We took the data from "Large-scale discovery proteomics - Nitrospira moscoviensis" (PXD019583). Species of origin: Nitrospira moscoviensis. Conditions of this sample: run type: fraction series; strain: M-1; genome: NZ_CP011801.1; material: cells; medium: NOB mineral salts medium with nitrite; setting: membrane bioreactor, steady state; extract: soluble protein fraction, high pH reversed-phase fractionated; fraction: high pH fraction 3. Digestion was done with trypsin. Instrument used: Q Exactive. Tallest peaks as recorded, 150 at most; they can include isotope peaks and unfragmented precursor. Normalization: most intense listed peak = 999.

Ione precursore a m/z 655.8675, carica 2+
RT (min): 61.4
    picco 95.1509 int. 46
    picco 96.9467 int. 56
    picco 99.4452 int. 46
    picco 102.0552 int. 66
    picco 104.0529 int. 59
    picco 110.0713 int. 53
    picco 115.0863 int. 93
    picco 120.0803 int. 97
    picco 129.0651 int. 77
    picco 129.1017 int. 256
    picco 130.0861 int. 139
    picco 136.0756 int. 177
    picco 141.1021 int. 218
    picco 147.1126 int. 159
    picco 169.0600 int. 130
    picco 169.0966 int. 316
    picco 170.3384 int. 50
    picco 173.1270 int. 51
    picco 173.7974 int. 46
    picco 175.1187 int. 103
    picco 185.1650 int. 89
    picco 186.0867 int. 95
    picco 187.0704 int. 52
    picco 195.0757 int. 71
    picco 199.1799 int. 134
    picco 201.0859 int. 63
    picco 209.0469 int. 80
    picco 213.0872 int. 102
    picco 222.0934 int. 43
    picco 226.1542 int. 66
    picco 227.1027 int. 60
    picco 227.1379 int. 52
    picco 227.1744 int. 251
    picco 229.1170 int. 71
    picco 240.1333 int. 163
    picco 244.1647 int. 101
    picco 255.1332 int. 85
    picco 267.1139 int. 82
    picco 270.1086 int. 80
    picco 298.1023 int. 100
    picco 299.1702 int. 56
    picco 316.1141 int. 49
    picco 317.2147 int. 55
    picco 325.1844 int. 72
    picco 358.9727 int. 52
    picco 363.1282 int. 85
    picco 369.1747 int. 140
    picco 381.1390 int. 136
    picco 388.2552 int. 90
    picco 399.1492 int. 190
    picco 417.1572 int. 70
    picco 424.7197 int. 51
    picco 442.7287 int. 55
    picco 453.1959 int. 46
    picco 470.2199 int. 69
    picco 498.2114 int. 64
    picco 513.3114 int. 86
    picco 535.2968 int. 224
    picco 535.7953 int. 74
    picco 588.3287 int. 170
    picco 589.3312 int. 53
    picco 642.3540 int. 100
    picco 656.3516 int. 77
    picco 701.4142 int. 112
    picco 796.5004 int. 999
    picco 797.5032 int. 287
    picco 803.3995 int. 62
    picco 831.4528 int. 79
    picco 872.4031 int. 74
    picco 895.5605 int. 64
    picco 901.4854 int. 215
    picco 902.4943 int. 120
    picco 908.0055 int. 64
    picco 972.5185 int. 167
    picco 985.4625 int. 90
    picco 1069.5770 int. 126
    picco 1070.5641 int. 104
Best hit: AGIPAAEIAEAGLK
Match probability: 0.99
Alternatives: none
Modified residues: none
Formula: C58H99N15O19
Monoisotopic mass: 1309.7242 Da
Matched intensity: 25%
Bond coverage: 9 of 13
Neutral mass: 1309.720 Da
Fragment ions:
imm. E	102.0552
b(2)	129.0651
y(1)-H2O	129.1017
y(1)-NH3	130.0861
y(1)	147.1126
y(3)	317.2147
y(4)	388.2552
y(9)-NH3^2+	442.7287
y(11)^2+	535.2968
y(11)^2+ isotope	535.7953
y(6)	588.3287
y(6) isotope	589.3312
y(7)	701.4142
y(9)	901.4854
y(9) isotope	902.4943
y(10)	972.5185
y(11)	1069.5770